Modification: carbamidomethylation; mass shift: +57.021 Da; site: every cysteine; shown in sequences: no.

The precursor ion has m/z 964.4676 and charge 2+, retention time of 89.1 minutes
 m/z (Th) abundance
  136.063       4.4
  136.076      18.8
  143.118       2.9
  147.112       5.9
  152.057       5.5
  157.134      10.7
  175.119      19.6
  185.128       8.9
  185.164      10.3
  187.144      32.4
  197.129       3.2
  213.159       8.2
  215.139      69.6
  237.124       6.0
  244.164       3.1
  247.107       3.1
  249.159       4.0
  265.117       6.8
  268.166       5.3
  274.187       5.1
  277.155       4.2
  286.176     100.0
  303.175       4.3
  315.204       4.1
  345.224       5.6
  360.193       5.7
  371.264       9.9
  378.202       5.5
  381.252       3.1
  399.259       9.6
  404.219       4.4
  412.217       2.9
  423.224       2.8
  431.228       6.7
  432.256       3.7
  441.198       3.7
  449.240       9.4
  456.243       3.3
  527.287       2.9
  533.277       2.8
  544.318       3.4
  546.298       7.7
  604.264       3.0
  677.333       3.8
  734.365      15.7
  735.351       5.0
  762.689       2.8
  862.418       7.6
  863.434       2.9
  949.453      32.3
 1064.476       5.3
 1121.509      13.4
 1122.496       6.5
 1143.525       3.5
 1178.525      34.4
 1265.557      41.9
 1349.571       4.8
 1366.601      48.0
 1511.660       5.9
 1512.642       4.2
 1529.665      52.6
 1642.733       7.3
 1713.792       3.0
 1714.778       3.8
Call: TLAIYTSGGDSQGMNSAVR 0.99
Modified residues: none; Bond coverage: 17 of 18; Species: Caenorhabditis elegans; Measured neutral mass: 1926.921 Da
Matched peaks: 286.176 is b3, 215.139 is b2, 1529.665 is y15, 1366.601 is y14, 1265.557 is y13, 1178.525 is y12, 187.144 is a2, 949.453 is y9, 175.119 is y1, 136.076 is imm Y, 734.365 is y7, 1121.509 is y11, 157.134 is int. LA-CO, 371.264 is a4, 399.259 is b4, 449.240 is int. AIYT, 185.128 is int. LA, 546.298 is y5, 862.418 is y8, 1642.733 is y16, 265.117 is int. YT, 237.124 is int. YT-CO, 1511.660 is y15-H2O, 360.193 is int. IYT-H2O, 345.224 is y3, 378.202 is int. IYT, 1064.476 is y10, 268.166 is b3-H2O, 274.187 is y2, 1349.571 is y14-NH3, 277.155 is int. IY, 1512.642 is y15-NH3, 249.159 is int. IY-CO, 677.333 is y6, 432.256 is y4, 544.318 is b5-H2O, 197.129 is b2-H2O, 381.252 is b4-H2O, 247.107 is int. YT-H2O, 1713.792 is y17

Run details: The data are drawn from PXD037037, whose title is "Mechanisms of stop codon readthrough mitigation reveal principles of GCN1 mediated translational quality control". Species in the dataset: Caenorhabditis elegans and Homo sapiens. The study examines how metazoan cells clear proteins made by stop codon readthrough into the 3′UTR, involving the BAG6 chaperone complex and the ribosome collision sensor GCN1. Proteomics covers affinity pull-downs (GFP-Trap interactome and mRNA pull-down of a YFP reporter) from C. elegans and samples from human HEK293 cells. The protein sample was treated with trypsin for digestion. Fragmentation was carried out by HCD, with Q Exactive HF as the instrument.